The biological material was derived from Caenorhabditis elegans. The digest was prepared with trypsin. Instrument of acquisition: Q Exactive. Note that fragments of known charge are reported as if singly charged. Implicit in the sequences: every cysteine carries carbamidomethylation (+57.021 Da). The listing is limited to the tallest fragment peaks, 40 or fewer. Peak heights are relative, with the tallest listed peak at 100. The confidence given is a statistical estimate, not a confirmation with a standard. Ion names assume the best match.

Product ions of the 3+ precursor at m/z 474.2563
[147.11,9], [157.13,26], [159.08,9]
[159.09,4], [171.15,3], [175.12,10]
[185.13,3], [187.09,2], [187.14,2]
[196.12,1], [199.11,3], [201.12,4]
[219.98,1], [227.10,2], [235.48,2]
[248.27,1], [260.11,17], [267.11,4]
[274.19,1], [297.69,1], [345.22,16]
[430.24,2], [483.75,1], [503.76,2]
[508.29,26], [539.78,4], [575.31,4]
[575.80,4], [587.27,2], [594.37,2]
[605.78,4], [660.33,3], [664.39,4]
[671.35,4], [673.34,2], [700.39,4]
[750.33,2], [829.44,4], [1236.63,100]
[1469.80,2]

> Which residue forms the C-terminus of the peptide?
Arginine, i.e. R.

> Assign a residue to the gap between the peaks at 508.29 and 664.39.
The residue matching the gap of 156.10 is arginine (R), residue mass 156.10.

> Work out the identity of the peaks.
y11 1236.63
a2 157.13
y4 508.29
y1 175.12
internal SA 159.08
y5 664.39
y9²⁺ 539.78
y10²⁺ 575.31
internal IS 201.12
b2 185.13

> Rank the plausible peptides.
AISAELGDRLYGR
Posterior probability: 99%

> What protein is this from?
Splicing factor U2AF 35 kDa subunit (uaf-2, Q9U2U0), residues 185 to 197.

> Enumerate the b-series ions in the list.
b2.